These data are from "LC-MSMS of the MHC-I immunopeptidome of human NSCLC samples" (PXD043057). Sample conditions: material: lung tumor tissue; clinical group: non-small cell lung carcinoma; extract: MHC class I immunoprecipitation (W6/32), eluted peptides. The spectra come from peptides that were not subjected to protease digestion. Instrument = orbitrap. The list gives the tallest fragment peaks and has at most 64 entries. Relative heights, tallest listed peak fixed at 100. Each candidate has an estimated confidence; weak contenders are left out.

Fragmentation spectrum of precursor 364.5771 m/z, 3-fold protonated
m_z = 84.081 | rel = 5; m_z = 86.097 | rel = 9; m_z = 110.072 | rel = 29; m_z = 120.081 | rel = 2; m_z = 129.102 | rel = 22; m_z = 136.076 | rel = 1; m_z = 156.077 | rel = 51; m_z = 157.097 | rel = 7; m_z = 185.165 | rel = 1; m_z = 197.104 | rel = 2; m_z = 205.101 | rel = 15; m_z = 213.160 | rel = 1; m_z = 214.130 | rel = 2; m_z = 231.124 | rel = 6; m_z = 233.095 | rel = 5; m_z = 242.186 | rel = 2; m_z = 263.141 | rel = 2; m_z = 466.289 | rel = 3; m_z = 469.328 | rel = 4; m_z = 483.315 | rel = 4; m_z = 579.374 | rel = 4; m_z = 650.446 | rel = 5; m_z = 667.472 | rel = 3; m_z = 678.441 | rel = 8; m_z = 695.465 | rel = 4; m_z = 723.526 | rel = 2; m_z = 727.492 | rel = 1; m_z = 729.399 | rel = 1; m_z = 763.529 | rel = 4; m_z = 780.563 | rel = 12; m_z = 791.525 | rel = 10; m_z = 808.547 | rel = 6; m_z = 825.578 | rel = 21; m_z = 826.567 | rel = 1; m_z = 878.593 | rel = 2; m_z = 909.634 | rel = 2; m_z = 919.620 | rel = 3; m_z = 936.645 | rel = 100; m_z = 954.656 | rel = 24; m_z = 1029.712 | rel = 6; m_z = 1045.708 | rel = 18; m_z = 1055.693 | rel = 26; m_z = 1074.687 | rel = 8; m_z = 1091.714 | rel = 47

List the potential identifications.
GRLRLVLKH (near certain)

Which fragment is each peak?
936.65,b8
156.08,y1
1091.71,precursor
110.07,immonium H
791.53,b7-NH3
86.10,immonium L/I
678.44,b6-NH3
808.55,b7
84.08,immonium K-NH3
579.37,b5-NH3
483.32,b4
695.47,b6
667.47,a6
919.62,b8-NH3
466.29,b4-NH3
214.13,b2
197.10,b2-NH3
242.19,internal LK
878.59,y7
185.17,internal LV-CO
213.16,internal LV

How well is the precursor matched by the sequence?
The deviation from the calculated m/z of 364.5769 is +0.7 ppm.

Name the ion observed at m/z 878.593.
m/z 878.593 corresponds to y7, i.e. the last 7 residues (LRLVLKH), charge 1+.

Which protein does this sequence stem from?
RUS family member 1 (RUSF1, Q96GQ5), residues 290 to 298.

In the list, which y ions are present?
y1 and y7.